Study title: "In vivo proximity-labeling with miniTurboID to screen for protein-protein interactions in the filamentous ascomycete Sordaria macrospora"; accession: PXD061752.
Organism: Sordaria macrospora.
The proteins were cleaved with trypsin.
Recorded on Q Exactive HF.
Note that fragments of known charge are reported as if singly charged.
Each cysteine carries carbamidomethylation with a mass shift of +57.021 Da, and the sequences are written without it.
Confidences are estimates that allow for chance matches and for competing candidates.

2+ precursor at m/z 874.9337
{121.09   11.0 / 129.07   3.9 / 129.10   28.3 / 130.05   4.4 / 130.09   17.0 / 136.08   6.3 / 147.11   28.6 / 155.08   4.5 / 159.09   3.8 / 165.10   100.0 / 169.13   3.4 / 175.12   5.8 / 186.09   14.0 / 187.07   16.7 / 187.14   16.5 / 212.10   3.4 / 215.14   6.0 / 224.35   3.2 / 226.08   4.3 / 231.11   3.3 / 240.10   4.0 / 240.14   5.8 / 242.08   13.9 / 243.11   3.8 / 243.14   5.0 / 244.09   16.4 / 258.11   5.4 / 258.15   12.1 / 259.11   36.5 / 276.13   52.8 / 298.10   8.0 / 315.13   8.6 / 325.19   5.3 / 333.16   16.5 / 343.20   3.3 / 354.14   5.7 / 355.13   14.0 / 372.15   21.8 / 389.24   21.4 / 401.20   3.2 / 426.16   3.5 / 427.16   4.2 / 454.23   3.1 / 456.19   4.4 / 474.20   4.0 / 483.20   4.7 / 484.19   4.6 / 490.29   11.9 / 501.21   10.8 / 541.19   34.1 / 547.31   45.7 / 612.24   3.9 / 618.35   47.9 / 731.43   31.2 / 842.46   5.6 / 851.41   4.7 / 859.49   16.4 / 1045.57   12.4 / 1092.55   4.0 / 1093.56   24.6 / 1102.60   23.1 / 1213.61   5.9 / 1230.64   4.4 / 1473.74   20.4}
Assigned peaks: 147.11 (y1) | 389.24 (y3) | 490.29 (y4) | 547.31 (y5) | 618.35 (y6) | 731.43 (y7) | 859.49 (y8) | 1045.57 (y9) | 1102.60 (y10) | 1230.64 (y11) | 1473.74 (y14) | 276.13 (b2) | 333.16 (b3) | 129.10 (y1-H2O) | 130.09 (y1-NH3) | 258.15 (y2-H2O) | 842.46 (y8-NH3) | 1213.61 (y11-NH3) | 259.11 (b2-NH3) | 501.21 (b5-H2O) | 129.07 (internal AG) | 186.09 (internal QG) | 187.07 (internal GE) | 187.14 (internal TL-CO) | 215.14 (internal TL) | 226.08 (internal GGE-H2O) | 240.10 (internal EQ-H2O) | 243.11 (internal QGG) | 243.14 (internal LE) | 244.09 (internal GGE) | 258.11 (internal EQ) | 315.13 (internal GEQ) | 343.20 (internal LAGT) | 372.15 (internal QGGE) | 401.20 (internal GTLE) | 159.09 (immonium W)
Leading candidate: FQGGEQGWQLAGTLEK
Est. probability: 0.99
Modifications: none
Matched intensity: 66%
Protein's organism: Sordaria macrospora
Measured neutral mass: 1747.853 Da
Order not shown by the fragments: F1-Q2, G4-E5, L14-E15